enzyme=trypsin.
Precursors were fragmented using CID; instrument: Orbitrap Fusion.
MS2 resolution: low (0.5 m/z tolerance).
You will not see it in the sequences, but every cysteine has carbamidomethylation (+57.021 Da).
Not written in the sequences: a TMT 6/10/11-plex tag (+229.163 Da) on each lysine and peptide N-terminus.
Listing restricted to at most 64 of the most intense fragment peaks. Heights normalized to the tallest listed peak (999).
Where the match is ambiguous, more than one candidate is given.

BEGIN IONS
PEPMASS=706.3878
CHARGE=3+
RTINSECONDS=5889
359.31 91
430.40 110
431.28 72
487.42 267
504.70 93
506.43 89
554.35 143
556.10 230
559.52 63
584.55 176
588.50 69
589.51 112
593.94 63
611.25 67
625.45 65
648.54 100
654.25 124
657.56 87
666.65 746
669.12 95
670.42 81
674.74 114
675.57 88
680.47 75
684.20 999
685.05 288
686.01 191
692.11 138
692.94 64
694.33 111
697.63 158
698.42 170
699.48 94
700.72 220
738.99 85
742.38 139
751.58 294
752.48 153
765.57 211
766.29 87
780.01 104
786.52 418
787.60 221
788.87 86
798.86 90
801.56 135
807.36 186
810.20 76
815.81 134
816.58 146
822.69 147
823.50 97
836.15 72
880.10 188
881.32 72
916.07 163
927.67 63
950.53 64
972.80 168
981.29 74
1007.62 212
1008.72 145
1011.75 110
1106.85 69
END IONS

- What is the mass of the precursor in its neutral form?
  Using (m/z − 1.00728) × 3, the mass is 2116.142 Da.

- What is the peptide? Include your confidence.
  IQDLSPQVGQAYTGAALR - confident

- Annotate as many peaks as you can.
  b_11(2+) at 684.20 | y_13(2+) at 666.65 | b_5 at 786.52 | y_7 at 751.58 | y_5 at 487.42 | b_5+i at 787.60 | y_10 at 1007.62 | b_12(2+) at 765.57 | b_15(2+) at 880.10 | b_9(2+) at 584.55 | y_7+i at 752.48 | y_8 at 822.69 | y_10+i at 1008.72 | y_4 at 430.40 | b_7 at 1011.75 | b_10(2+) at 648.54 | y_8+i at 823.50 | y_10(2+) at 504.70 | y_3 at 359.31 | y_11 at 1106.85 | y_6 at 588.50 | y_9 at 950.53

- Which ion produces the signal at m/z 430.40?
  m/z: 430.40 | Ion: y_4 | Description: the last 4 residues (AALR), charge 1+

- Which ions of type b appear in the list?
  b5, b7, b9, b10, b11, b12 and b15.

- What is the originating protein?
  Collagen alpha-6(VI) chain (Col6a6, Q8C6K9), residues 295 to 312.

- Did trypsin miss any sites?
  None were missed.